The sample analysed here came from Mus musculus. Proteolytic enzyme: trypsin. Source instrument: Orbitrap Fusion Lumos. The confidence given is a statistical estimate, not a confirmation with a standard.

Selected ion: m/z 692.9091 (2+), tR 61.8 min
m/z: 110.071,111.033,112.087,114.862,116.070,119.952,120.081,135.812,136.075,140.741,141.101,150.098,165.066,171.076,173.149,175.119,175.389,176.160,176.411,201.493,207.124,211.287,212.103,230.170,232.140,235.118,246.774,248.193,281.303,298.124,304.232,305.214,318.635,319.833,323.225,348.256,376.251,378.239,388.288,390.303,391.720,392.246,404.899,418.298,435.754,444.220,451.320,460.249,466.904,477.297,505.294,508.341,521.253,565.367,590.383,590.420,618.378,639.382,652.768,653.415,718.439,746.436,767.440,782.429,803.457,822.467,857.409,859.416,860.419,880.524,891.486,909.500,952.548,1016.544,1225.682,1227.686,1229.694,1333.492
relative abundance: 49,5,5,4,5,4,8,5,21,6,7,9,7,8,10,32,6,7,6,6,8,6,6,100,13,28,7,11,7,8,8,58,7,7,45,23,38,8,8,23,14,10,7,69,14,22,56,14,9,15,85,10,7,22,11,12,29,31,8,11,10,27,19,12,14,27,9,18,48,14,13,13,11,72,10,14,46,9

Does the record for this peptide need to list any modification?
Affirmative: a TMTpro tag on the N-terminus and a TMTpro tag on K7.

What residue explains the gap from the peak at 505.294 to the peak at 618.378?
Measured gap 113.084 versus residue mass 113.084: a match to leucine or isoleucine (L/I).

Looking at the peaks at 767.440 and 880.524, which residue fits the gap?
Observed difference: 113.084. Matching residue: leucine or isoleucine (L/I). Residue mass: 113.084.

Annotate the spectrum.
  305.21 cleaved tag
  348.26 a1
  376.25 b1
  451.32 y1
  477.30 a2
  505.29 b2
  590.38 a3
  618.38 b3
  639.38 y3
  718.44 a4
  746.44 b4
  767.44 y4
  803.46 b5
  880.52 y5

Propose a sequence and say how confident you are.
[TMTpro]-AEIQGMK[TMTpro]
ID confidence: high

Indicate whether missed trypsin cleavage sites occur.
None were missed.